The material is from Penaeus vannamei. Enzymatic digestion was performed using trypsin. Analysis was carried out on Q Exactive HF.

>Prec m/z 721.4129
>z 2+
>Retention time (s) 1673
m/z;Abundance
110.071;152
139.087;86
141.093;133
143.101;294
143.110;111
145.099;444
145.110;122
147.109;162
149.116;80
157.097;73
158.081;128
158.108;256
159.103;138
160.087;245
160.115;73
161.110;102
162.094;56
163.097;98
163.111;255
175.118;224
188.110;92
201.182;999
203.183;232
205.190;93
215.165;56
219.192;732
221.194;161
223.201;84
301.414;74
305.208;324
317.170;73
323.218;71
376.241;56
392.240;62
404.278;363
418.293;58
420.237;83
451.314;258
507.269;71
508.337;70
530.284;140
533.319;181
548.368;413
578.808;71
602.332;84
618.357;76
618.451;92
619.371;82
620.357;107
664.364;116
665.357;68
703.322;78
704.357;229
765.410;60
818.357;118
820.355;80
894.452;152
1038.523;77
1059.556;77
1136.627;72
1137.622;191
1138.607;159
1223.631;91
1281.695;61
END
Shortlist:
1. [iTRAQ8plex]-VEMTEPK[iTRAQ8plex] 99%
Modified residues: an iTRAQ 8-plex tag on the N-terminus and an iTRAQ 8-plex tag on K7; Calculated mass: 1440.8108 Da; Mass error: +0.3 ppm; Cleavages seen: 6 of 6; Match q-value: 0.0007; Protein's organism: Penaeus vannamei; Order not shown by the fragments: none
Matched peaks:
548.368  y2
404.278  b1
305.208  intact tag
451.314  y1
533.319  b2
894.452  b5
664.364  b3
1038.523  y6
765.410  b4